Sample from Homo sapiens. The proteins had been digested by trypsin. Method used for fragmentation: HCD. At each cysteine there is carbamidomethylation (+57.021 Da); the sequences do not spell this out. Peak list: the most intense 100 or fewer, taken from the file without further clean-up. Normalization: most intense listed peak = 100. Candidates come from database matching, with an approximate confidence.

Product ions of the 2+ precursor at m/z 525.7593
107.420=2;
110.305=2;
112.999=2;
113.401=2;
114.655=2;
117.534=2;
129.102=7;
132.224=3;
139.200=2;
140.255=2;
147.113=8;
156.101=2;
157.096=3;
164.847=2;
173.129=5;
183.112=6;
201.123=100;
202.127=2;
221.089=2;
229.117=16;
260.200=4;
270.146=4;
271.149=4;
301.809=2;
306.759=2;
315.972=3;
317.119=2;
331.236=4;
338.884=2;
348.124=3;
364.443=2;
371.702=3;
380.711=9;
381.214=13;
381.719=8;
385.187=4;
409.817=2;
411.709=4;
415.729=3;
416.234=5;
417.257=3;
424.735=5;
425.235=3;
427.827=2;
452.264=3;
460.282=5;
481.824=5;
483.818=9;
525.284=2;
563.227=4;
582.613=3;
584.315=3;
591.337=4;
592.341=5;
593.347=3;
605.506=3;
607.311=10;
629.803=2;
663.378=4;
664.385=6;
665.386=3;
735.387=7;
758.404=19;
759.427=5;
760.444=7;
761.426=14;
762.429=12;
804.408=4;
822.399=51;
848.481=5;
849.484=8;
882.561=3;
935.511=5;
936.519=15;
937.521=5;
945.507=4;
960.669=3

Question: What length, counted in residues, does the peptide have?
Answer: 9 residues in total.

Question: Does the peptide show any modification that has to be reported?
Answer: Yes, it bears oxidation on M5.

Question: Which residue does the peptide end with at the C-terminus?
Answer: Lysine, written K.

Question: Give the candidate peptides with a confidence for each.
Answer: DLSQM[+15.9949]EALK
Confidence: very strong, 99%

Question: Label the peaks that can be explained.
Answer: y1-18 (129.102), y1 (147.113), a2 (201.123), a2 isotope (202.127), b2 (229.117), y2 (260.200), y3 (331.236), int. M[+15.9949]EA (348.124), y7^2+ (411.709), y4 (460.282), y5 (607.311), y6 (735.387), y7-64 (758.404), y7-18 (804.408), y7 (822.399)